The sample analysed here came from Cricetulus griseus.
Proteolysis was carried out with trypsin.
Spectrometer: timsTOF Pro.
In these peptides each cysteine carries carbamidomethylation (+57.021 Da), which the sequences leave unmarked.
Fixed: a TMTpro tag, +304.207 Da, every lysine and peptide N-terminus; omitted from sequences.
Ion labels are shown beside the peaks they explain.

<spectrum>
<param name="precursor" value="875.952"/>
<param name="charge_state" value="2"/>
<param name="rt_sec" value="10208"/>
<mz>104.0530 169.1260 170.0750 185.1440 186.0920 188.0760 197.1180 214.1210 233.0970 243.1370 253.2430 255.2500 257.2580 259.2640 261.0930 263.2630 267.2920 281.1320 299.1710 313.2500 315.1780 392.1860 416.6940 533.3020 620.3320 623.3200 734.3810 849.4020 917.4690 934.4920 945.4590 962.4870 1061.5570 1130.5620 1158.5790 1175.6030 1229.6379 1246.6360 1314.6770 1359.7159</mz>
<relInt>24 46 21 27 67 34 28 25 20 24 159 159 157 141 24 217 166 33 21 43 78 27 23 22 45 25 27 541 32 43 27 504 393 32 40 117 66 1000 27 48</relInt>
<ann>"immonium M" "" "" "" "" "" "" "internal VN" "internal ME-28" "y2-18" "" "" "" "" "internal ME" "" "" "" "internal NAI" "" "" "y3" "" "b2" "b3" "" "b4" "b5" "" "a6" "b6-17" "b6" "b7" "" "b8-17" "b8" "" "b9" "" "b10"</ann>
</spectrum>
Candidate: NNSNDIVNAIMEL
Probability: 0.99
Other contenders: -
PTMs: only the fixed ones
Formula: C67[13C]7H124N18[15N]2O26S
Theoretical neutral mass: 1749.8892 Da
Share of listed intensity explained: 65%
Bonds covered: 9 of 12
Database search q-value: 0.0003
Species: Cricetulus griseus
Cleavage: one end was not made by the enzyme
Order not shown by the fragments: N1-N2, M11-L13